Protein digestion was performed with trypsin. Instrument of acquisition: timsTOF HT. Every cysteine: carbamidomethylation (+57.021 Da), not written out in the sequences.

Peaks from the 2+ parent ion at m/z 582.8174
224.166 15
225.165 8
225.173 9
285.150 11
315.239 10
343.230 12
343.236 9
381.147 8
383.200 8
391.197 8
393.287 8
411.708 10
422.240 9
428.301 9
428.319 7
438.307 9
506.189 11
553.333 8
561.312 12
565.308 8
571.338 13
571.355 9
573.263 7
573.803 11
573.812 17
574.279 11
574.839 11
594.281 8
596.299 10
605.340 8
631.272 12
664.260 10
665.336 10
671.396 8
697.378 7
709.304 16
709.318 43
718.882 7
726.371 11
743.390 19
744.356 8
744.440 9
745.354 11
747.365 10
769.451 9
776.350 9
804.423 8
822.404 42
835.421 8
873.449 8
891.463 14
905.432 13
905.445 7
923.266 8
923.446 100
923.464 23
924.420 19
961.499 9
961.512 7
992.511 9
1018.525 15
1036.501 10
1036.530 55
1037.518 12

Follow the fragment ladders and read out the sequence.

For precursor m/z 582.8174 and charge 2+: neutral mass 1163.620 Da.

y series, reading in from the C-terminus, initial value water plus a proton (19.018):
y? 422.240: +403.222 = residues not identified by this step
y? 594.281: +172.041 = possibly D + G (order not shown)
y? 709.318: +115.037 = D
y? 822.404: +113.086 = L/I
y? 923.446: +101.042 = T
y? 1036.530: +113.084 = L/I
Going from the last y ion to the whole peptide (MH+): 128.10 = K

b ladder, read from the N-terminal end, beginning with a proton (1.007):
b? 343.236: +342.229 = residues not identified by this step
b? 571.338: +228.102 = possibly D + L/I, or E + V, or M + P, or N + N (order not shown)
b? 743.390: +172.052 = possibly D + G (order not shown)
b? 961.499: +218.109 = possibly A + F (order not shown)
b? 1018.525: +57.026 = G
Going from the last b ion to the whole peptide (MH+ minus water): 128.09 = K

So far the sequence reads KLTLD[gap 172.052][gap 218.109]GK, with masses in place of the unread parts. L is written for L/I.

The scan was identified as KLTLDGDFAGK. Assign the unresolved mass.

The gap of 172.052 is GD, calculated 172.048.
The gap of 218.109 is FA, calculated 218.106.
The whole peptide comes to 1163.619 Da, against 1163.620 measured.

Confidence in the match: 0.99
Peak labels: y4 = 422.240 | y6 = 594.281 | y7 = 709.318 | y8 = 822.404 | y8++ = 411.708 | y9 = 923.446 | y10 = 1036.530 | b3 = 343.236 | b5 = 571.338 | b7 = 743.390 | b9 = 961.499 | b10 = 1018.525 | y9-H2O = 905.432 | b4-H2O = 438.307 | b5-H2O = 553.333 | b7-NH3 = 726.371 | b8-NH3 = 873.449 | a3 = 315.239 | precursor-H2O++ = 573.812